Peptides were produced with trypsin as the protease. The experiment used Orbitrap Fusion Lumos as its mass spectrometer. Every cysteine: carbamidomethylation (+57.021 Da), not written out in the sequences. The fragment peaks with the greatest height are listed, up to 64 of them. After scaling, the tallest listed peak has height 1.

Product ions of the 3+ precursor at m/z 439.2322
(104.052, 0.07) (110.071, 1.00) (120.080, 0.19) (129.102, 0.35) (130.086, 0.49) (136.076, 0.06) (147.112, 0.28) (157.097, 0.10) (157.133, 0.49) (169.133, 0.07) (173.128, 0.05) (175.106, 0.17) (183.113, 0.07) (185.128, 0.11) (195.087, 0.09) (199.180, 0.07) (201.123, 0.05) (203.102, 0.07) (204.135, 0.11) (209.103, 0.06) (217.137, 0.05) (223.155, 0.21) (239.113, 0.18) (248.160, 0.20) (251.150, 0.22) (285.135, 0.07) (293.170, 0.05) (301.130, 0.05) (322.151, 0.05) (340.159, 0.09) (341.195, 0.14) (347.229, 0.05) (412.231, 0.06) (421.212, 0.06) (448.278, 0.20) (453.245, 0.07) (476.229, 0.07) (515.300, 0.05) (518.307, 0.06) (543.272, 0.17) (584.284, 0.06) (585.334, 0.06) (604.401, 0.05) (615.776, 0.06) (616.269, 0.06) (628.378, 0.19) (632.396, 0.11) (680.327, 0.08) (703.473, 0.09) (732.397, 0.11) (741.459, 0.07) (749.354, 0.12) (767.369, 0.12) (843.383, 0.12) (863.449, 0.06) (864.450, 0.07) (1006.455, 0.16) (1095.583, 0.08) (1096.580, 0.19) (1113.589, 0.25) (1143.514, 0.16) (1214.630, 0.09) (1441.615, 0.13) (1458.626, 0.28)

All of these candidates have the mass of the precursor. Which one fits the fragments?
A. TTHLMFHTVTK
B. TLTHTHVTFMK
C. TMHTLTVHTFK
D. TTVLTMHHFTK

The answer is A.

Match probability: 99%
Assigned peaks:
104.052 immonium M
110.071 immonium H
120.080 immonium F
129.102 y1-H2O
130.086 y1-NH3
147.112 y1
173.128 internal-TV-CO
175.106 a2
183.113 internal-TV-H2O
201.123 internal-TV
203.102 b2
223.155 internal-HL-CO
239.113 internal-TH
248.160 y2
251.150 internal-HL
285.135 internal-FH
293.170 y5++
322.151 b3-H2O
340.159 b3
347.229 y3
448.278 y4
453.245 b4
476.229 b8-H2O++
584.284 b5
585.334 y5
732.397 y6
863.449 y7
864.450 y7 iso1
1095.583 y9-H2O
1113.589 y9
1214.630 y10
Probable co-eluting peptide: ALLNNSHYYHMAHGK (4+), giving b2 185.128, y2 204.135, y3 341.195, y4 412.231, y5 543.272, y6 680.327, y8 1006.455, y9 1143.514, y12 1458.626